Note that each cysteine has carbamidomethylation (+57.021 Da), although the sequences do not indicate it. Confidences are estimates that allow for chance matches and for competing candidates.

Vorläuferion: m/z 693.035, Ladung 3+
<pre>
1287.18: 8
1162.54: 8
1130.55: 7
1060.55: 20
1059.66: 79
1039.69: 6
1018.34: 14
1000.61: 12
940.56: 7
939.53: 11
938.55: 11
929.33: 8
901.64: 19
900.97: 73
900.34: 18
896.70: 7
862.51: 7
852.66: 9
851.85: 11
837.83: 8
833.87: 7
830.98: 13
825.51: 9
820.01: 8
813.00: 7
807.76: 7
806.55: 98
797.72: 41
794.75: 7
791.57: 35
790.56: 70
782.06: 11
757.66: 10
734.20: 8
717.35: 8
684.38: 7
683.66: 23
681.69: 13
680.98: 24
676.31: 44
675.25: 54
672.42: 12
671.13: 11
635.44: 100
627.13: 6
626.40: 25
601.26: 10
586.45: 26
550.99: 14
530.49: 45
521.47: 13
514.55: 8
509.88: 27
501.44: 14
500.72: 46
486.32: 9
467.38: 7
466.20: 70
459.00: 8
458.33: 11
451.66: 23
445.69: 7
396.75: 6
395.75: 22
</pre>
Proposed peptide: RPS[Phospho]ALGLATAPTAPGGLPPPR [leaning, 80%] / RPSALGLAT[Phospho]APTAPGGLPPPR [doubtful, 10%]
Localization is not certain.
Labelled peaks (best match): y8^2 = 395.75, y4 = 466.20, y4 isotope = 467.38, b10-H2O^2 = 500.72, b10^2 = 509.88, y11-H2O^2 = 521.47, y11^2 = 530.49, b13-H2O^2 = 635.44, b15-H3PO4^2 = 672.42, y7-H2O = 675.25, b17-H3PO4^2 = 757.66, y8 = 790.56, y8 isotope = 791.57, b17^2 = 806.55, y18-H2O^2 = 820.01, b9-H2O = 929.33, b10 = 1018.34, y11 = 1059.66, y11 isotope = 1060.55, y12 = 1130.55

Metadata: The study asks which phosphorylation events depend on the kinase TAR1 in Chlamydomonas reinhardtii under photoautotrophic nitrogen-deficient conditions with air containing 5% CO2. Wild type, the tar1-1 mutant and a third line (C1, probably a complemented line) were sampled at 0, 0.5 and 6 h, with four replicates each, for phosphoproteomics. Conditions of this sample: organism: Chlamydomonas reinhardtii; material: cells; genotype: wild type; medium: photoautotrophic, nitrogen-deficient, air with 5% CO2. The digesting enzyme was trypsin. Instrument used: LTQ Orbitrap. Expect fragment mass errors of up to 0.5 m/z.